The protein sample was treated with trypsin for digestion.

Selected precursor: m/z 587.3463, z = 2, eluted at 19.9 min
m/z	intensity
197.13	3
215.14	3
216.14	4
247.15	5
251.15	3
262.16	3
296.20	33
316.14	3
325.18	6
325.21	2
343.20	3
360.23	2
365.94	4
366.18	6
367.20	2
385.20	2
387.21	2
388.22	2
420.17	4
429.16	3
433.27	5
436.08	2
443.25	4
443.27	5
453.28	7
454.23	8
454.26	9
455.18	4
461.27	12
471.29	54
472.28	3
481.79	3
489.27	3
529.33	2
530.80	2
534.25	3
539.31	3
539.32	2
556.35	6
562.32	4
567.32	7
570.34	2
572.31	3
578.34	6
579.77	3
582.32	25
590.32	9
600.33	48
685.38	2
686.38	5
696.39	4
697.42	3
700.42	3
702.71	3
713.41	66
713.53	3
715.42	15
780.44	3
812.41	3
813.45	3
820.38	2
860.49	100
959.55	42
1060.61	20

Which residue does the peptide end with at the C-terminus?
K (lysine).

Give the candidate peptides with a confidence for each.
ITVFLEPNLK, 0.99

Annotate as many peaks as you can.
860.49	y7
713.41	y6
471.29	y4
600.33	y5
959.55	y8
296.20	b3-18
582.32	y5-18
1060.61	y9
461.27	b4
454.26	y4-17
454.23	int LEPN
453.28	y4-18
325.18	int PNL
578.34	prec-18(2+)
556.35	b5-18
247.15	int VF
443.27	b4-18
696.39	y6-17
197.13	b2-18
215.14	b2
360.23	int VFL
530.80	y9(2+)
685.38	b6-18